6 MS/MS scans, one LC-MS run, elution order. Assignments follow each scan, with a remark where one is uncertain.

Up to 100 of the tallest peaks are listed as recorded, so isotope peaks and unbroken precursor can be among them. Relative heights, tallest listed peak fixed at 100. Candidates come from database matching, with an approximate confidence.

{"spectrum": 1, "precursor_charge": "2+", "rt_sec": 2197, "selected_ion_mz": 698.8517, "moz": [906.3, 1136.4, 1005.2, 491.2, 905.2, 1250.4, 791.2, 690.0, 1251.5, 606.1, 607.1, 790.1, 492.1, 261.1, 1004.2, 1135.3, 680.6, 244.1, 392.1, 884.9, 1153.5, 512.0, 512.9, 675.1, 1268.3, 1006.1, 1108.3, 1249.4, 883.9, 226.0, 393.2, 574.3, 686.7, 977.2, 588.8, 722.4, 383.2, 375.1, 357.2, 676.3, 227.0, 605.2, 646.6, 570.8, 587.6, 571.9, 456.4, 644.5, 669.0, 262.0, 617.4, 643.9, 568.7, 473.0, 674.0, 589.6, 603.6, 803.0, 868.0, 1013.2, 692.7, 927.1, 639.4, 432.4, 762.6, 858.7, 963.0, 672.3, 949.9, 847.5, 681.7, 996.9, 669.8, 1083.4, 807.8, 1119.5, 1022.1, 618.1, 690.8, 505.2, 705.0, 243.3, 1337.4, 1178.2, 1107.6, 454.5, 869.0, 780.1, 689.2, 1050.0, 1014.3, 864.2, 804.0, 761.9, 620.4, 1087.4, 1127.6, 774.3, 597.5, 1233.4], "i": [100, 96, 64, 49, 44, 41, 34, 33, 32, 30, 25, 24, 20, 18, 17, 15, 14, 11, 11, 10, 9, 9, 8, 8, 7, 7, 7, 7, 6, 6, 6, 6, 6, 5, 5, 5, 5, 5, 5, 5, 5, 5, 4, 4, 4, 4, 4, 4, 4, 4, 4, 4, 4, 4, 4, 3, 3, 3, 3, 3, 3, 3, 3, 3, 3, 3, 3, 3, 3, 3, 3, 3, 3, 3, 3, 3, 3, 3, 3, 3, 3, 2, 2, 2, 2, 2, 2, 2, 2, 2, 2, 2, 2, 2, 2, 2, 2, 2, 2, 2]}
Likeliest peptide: RLLEYDDVMNK picked at isotope +1
Estimated probability: 99%
Molecular formula: C60H98N16O20S
Explained intensity: 32%
Order not fixed by the main ion series: R1-L3
Marked peaks:
* 261.1 = y2
* 392.1 = y3
* 491.2 = y4
* 606.1 = y5
* 1013.2 = y8
* 383.2 = b3
* 512.0 = b4
* 675.1 = b5
* 790.1 = b6
* 905.2 = b7
* 1004.2 = b8
* 1135.3 = b9
* 1249.4 = b10
* 244.1 = y2-NH3
* 375.1 = y3-NH3
* 1108.3 = y9-H2O
* 690.0 = precursor-NH3++
* 492.1 = y4 iso1
* 1014.3 = y8 iso1

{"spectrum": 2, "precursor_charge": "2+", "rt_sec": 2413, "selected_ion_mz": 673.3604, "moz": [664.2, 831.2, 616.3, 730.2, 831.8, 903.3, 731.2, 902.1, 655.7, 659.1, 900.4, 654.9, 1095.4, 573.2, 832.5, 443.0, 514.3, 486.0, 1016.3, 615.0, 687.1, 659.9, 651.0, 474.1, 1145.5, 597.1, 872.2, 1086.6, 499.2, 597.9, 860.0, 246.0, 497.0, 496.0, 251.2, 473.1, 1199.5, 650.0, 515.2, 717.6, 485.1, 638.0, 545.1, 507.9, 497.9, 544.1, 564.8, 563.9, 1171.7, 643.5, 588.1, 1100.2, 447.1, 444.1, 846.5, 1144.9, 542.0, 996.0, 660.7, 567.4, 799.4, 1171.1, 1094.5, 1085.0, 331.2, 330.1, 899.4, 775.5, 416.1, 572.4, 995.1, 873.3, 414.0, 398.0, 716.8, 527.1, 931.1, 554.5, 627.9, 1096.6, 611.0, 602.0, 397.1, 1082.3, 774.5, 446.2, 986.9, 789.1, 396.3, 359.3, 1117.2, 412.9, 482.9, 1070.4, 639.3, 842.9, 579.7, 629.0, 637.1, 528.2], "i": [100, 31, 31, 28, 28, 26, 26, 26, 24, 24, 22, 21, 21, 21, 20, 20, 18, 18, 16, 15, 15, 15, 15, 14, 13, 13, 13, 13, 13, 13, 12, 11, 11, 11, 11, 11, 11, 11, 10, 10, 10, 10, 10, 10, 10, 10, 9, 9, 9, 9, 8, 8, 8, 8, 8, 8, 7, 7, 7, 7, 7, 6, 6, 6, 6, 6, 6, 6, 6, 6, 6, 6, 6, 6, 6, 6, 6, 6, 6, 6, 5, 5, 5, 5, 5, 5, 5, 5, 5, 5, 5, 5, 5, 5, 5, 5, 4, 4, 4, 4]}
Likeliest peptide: TVEIATADANLAR picked at isotope +1
Estimated probability: 95%
Molecular formula: C56H97N17O21
Explained intensity: 23%
Order not fixed by the main ion series: T1-I4, N10-L11, A12-R13
Marked peaks:
* 246.0 = y2
* 473.1 = y4
* 544.1 = y5
* 659.1 = y6
* 730.2 = y7
* 831.2 = y8
* 902.1 = y9
* 443.0 = b4
* 514.3 = b5
* 615.0 = b6
* 872.2 = b9
* 527.1 = y5-NH3
* 496.0 = b5-H2O
* 597.1 = b6-H2O
* 1082.3 = b11-NH3
* 486.0 = a5
* 444.1 = b4 iso1
* 873.3 = b9 iso1

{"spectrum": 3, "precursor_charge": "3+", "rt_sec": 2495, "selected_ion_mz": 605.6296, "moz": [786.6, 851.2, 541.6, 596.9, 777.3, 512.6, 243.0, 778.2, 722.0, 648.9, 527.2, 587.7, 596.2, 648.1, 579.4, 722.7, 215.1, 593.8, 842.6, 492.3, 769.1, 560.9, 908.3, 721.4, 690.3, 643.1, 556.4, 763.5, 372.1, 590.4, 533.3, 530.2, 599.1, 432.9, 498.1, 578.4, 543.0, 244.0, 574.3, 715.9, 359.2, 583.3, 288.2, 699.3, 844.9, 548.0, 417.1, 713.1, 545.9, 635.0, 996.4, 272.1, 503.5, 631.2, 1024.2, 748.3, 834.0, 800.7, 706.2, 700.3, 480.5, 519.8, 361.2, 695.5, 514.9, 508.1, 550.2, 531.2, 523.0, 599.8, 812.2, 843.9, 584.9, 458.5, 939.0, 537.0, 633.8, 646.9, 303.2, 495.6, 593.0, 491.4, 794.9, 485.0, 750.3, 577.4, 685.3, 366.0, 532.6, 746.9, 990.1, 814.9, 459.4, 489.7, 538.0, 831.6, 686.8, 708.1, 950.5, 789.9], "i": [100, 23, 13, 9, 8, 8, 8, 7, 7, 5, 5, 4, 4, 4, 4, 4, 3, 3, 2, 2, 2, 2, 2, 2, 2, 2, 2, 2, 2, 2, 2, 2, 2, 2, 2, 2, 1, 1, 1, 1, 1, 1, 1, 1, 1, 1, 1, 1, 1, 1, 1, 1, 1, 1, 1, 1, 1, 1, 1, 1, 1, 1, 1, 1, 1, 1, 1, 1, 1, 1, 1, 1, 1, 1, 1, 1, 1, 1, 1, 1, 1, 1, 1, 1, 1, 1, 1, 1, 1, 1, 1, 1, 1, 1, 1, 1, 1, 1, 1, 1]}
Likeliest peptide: IEEFNQAHEGEIELR picked at isotope +1
Estimated probability: 99%
Molecular formula: C78H120N22O28
Explained intensity: 53%
Order not fixed by the main ion series: F4-Q6, A7-E11, I12-R15
Marked peaks:
* 527.2 = y9++
* 722.0 = y12++
* 786.6 = y13++
* 851.2 = y14++
* 243.0 = b2
* 643.1 = b11++
* 777.3 = y13-H2O++
* 541.6 = b9-NH3++
* 690.3 = b12-H2O++
* 215.1 = a2

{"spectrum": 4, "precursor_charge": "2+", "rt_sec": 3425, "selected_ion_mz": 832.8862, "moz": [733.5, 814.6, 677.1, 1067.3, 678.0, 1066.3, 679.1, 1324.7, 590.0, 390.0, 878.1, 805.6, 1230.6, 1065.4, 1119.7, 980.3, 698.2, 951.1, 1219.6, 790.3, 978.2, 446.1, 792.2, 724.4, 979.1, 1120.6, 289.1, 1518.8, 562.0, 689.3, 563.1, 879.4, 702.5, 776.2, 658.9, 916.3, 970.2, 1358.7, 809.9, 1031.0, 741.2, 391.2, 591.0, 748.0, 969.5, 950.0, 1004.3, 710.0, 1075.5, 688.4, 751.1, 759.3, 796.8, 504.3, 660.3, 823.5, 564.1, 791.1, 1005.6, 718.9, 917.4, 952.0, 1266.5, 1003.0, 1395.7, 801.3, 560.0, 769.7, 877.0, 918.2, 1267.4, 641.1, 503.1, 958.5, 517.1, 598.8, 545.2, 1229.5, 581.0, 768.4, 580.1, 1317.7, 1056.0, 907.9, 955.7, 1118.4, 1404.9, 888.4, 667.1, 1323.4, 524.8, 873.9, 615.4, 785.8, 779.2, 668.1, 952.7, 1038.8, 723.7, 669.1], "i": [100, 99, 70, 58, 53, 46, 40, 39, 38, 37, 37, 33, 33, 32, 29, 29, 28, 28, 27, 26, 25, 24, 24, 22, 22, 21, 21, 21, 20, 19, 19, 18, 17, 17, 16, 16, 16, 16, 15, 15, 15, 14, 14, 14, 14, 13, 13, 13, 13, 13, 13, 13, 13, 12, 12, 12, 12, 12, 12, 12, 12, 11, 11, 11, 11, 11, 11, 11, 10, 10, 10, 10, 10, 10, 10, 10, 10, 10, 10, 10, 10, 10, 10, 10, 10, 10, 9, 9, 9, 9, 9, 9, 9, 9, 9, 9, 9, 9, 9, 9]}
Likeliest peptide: EMSSYSTSLSSLTGGR picked at isotope +2
Estimated probability: 90%
Molecular formula: C67H111N19O28S
Explained intensity: 16%
Order not fixed by the main ion series: E1-Y5, T7-S8, G14-R16
Marked peaks:
* 289.1 = y3
* 390.0 = y4
* 503.1 = y5
* 590.0 = y6
* 677.1 = y7
* 790.3 = y8
* 978.2 = y10
* 1065.4 = y11
* 580.1 = b5-H2O
* 667.1 = b6-H2O
* 591.0 = y6 iso1
* 791.1 = y8 iso1

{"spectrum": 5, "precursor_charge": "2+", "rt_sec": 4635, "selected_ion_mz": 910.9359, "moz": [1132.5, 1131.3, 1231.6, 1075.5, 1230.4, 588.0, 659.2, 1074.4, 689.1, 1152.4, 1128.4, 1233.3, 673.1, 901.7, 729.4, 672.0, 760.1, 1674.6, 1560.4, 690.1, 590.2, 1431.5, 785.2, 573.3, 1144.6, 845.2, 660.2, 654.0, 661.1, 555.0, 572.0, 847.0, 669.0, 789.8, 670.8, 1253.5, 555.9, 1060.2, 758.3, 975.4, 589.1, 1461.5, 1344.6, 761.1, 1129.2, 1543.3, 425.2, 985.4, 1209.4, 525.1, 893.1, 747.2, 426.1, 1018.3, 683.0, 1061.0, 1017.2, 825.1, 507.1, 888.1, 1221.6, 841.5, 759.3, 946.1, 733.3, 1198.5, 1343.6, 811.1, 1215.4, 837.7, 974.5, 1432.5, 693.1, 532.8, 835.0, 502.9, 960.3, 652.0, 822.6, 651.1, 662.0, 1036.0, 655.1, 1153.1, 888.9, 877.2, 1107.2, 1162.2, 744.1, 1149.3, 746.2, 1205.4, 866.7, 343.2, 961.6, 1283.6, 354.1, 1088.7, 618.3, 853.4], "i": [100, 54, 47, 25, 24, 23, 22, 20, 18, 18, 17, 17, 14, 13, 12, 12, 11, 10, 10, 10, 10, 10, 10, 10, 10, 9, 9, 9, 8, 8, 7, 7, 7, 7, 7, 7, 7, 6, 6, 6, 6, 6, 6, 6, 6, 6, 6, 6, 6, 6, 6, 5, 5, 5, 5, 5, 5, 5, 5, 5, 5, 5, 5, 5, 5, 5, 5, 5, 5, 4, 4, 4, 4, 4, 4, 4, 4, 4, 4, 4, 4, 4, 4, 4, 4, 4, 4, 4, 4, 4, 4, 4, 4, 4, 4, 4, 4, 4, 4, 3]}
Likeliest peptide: NGAFSLVGGGDSVAC(nem)VNK picked at isotope +1
Estimated probability: 95%
Molecular formula: C77H122N22O27S
Explained intensity: 29%
Order not fixed by the main ion series: N1-S5, C15-K18
Marked peaks:
* 588.0 = y4
* 659.2 = y5
* 758.3 = y6
* 845.2 = y7
* 960.3 = y8
* 1074.4 = y10
* 1131.3 = y11
* 1230.4 = y12
* 1343.6 = y13
* 590.2 = b6
* 689.1 = b7
* 746.2 = b8
* 975.4 = b11
* 573.3 = b6-NH3
* 785.2 = b9-H2O
* 1215.4 = b14-NH3
* 672.0 = b7-NH3 or y13++
* 589.1 = y4 iso1
* 660.2 = y5 iso1
* 690.1 = b7 iso1

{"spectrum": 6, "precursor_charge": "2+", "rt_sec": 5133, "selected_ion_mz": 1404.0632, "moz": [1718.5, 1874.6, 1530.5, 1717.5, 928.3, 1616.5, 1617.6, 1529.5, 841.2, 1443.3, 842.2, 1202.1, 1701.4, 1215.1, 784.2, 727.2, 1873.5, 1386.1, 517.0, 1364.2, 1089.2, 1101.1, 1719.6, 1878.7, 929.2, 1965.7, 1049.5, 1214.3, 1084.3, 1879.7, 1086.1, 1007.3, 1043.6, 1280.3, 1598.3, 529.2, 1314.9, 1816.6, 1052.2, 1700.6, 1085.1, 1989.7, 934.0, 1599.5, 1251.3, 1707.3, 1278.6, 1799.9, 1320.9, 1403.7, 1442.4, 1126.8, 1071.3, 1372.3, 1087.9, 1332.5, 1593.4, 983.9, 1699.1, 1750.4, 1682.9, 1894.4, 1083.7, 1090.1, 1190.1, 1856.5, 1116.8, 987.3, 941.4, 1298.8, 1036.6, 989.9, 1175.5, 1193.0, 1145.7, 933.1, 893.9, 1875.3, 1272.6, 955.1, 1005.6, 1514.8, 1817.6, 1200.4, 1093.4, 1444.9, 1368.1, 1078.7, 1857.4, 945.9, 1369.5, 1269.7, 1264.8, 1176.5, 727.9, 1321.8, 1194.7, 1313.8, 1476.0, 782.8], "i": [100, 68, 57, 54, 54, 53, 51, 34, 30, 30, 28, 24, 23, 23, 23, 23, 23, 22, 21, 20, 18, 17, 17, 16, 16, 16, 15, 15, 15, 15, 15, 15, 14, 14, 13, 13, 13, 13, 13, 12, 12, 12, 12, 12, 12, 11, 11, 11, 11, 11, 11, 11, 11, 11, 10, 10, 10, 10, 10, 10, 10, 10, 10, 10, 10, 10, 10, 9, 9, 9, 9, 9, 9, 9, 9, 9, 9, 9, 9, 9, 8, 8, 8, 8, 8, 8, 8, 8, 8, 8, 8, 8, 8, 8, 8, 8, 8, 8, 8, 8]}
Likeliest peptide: SSMVC(nem)AGGDGVTSSC(nem)N(deam)GDSGGPLNC(nem)R
Estimated probability: 45%
Not ruled out: SSMVC(nem)AGGDGVTSSC(nem)NGDSGGPLNC(nem)R picked at isotope +1 - 40%
Either deamidation, or the instrument picked a heavier isotope.
Protein: Chymotrypsin-like elastase family member 2A (Cela2a, P05208)
Marked peaks (first sequence):
* 517.0 = y3
* 727.2 = y5
* 784.2 = y6
* 841.2 = y7
* 928.3 = y8
* 1215.1 = y11
* 1443.3 = y12
* 1530.5 = y13
* 1718.5 = y15
* 1874.6 = y17
* 1989.7 = y18
* 1087.9 = y21++
* 1251.3 = y23++
* 933.1 = b9
* 1089.2 = b11
* 1190.1 = b12
* 1707.3 = b16
* 1078.7 = y21-H2O++
* 1071.3 = b11-H2O
* 929.2 = y8 iso1
* 1090.1 = b11 iso1
* 1719.6 = y15 iso1

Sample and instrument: The sample was digested using trypsin. Spectra were recorded on Orbitrap Fusion Lumos using CID fragmentation. MS2 resolution: low (0.5 m/z tolerance).